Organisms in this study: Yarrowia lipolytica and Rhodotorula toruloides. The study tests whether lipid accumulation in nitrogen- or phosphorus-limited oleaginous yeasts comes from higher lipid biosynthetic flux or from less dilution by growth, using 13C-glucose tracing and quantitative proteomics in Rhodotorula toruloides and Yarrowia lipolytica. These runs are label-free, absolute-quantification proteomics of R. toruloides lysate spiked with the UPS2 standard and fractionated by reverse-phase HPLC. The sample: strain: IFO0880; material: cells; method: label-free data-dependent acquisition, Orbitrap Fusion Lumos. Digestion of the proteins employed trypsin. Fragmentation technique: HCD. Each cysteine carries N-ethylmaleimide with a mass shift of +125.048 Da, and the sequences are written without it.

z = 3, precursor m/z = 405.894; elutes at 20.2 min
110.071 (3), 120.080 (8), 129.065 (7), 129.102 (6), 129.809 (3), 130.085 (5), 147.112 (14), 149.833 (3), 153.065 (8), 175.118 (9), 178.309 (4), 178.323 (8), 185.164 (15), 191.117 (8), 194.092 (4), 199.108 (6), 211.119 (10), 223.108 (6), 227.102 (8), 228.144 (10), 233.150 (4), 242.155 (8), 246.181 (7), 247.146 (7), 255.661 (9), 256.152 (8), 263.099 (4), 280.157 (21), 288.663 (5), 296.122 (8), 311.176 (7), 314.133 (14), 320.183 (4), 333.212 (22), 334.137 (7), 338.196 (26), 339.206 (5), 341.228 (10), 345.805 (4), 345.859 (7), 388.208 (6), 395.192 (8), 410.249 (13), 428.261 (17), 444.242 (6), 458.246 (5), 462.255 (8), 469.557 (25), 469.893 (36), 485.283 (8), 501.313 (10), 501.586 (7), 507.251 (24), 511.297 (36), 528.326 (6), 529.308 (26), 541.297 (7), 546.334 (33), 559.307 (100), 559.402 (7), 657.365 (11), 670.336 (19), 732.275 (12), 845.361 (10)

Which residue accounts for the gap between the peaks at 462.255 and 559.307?
The residue matching the gap of 97.052 is proline (P), residue mass 97.053.

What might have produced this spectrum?
ARLSTQPESVK, probability 99%

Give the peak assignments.
559.307: y5 | 511.297: b5-18 | 529.308: b5 | 333.212: y3 | 280.157: y5^2 | 670.336: y6-17 | 428.261: b4 | 147.112: y1 | 314.133: int PES | 410.249: b4-18 | 657.365: b6 | 341.228: b3 | 501.313: a5 | 228.144: b2 | 211.119: b2-17 | 227.102: int PE | 256.152: b5-18^2 | 462.255: y4 | 296.122: int PES-18 | 541.297: y5-18 | 246.181: y2 | 444.242: y4-18 | 199.108: int PE-28 | 129.102: y1-18 | 130.085: y1-17 | 320.183: b6-18^2